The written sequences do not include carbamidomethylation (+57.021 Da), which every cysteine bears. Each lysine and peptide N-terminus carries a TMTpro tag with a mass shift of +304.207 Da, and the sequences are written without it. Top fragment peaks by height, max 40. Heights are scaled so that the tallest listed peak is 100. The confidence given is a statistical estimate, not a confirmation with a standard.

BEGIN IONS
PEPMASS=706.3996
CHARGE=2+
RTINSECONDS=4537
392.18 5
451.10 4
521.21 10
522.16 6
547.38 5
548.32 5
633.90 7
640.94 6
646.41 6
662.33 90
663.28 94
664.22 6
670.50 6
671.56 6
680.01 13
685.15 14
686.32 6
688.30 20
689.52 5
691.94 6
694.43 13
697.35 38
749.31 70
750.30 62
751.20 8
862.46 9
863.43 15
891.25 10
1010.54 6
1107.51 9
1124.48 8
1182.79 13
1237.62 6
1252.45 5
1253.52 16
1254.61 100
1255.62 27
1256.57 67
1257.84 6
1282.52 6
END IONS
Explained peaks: y(1) at 451.10; y(3) at 663.28; b(1) at 392.18; b(4) at 749.31; y(3)-NH3 at 646.41; prec-H2O++ at 697.35; y(3) 13C at 664.22
Possible peptides: {"SLEDDPK": "tentative, 45%", "SIEDDPK": "tentative, 45%", "something else": "speculative, 10%"}
I/L variants: identical fragment masses.

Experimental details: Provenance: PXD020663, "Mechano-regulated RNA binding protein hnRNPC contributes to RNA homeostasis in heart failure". Taxonomy: Homo sapiens. enzyme=trypsin. Fragmentation: CID; instrument: Orbitrap Fusion Lumos. MS2 resolution: low (0.5 m/z tolerance).